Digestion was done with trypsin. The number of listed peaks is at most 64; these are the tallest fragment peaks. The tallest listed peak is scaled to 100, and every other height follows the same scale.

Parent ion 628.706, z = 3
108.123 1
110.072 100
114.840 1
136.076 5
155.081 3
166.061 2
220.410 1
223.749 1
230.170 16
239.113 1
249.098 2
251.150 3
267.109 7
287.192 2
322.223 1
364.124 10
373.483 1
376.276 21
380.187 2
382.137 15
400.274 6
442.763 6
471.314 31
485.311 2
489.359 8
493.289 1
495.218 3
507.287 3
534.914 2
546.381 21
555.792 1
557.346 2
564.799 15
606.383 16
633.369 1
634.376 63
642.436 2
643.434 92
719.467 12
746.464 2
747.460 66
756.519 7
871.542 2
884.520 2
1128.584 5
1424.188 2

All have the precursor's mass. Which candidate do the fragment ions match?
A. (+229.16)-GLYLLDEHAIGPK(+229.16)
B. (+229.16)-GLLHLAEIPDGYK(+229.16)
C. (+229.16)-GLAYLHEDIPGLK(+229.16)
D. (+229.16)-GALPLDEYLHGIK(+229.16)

The answer is C. b and y ion matches: 5 for A, 3 for B, 17 for C and 5 for D.

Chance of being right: 0.99
Explained peaks: immonium H at 110.07, immonium Y at 136.08, PG internal at 155.08, cleaved tag at 230.17, HE-28 internal at 239.11, HE-18 internal at 249.10, LH internal at 251.15, HE internal at 267.11, b1 at 287.19, y4^2 at 322.22, HED-18 internal at 364.12, y1 at 376.28, HED internal at 382.14, b2 at 400.27, b6^2 at 442.76, b3 at 471.31, y2 at 489.36, LHED internal at 495.22, b7^2 at 507.29, y3 at 546.38, b8-18^2 at 555.79, b8^2 at 564.80, a4 at 606.38, b4 at 634.38, y4 at 643.43, a5 at 719.47, b5 at 747.46, y5 at 756.52, y6 at 871.54, b6 at 884.52, b8 at 1128.58